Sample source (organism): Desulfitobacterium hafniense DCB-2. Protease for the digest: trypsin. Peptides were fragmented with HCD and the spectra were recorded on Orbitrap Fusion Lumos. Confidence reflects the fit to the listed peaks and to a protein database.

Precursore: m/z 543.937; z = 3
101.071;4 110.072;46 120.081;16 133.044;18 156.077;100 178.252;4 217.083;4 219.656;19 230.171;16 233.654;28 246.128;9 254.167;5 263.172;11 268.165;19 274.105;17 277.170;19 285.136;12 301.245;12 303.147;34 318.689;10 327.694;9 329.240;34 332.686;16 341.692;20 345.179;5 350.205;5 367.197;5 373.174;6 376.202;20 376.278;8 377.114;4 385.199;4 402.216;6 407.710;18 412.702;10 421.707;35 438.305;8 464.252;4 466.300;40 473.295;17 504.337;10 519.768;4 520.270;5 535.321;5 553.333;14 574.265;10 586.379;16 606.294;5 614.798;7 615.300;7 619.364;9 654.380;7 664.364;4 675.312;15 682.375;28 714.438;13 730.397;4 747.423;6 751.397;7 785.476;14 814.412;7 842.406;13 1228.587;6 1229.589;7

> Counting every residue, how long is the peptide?
A total of 12 residues.

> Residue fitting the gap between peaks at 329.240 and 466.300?
The spacing comes out at 137.060. That corresponds to histidine (H), residue mass 137.059.

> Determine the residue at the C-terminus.
H, histidine.

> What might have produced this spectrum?
(tmt)-VHSEC(cam)LTGDVFH, probability 99%

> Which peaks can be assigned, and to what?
[(156.08, "y1"), (303.15, "y2"), (402.22, "y3"), (574.27, "y5"), (675.31, "y6"), (329.24, "b1"), (466.30, "b2"), (233.65, "b2++"), (553.33, "b3"), (277.17, "b3++"), (682.38, "b4"), (341.69, "b4++"), (842.41, "b5"), (421.71, "b5++"), (1228.59, "b9"), (614.80, "b9++"), (285.14, "y2-H2O"), (535.32, "b3-H2O"), (268.17, "b3-H2O++"), (664.36, "b4-H2O"), (332.69, "b4-H2O++"), (412.70, "b5-H2O++"), (519.77, "b7-H2O++"), (301.25, "a1"), (438.31, "a2"), (654.38, "a4"), (814.41, "a5"), (217.08, "internal SE"), (274.11, "internal TGD"), (373.17, "internal TGDV"), (377.11, "internal SEC(cam)"), (110.07, "imm H"), (120.08, "imm F"), (133.04, "imm C(cam)"), (230.17, "cleaved tag"), (520.27, "b7-H2O++ iso1"), (615.30, "b9++ iso1"), (1229.59, "b9 iso1")]

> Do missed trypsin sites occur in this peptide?
Count: 0.

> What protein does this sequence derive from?
Riboflavin biosynthesis protein RibBA (ribBA, B8FXB5), residues 254 to 265.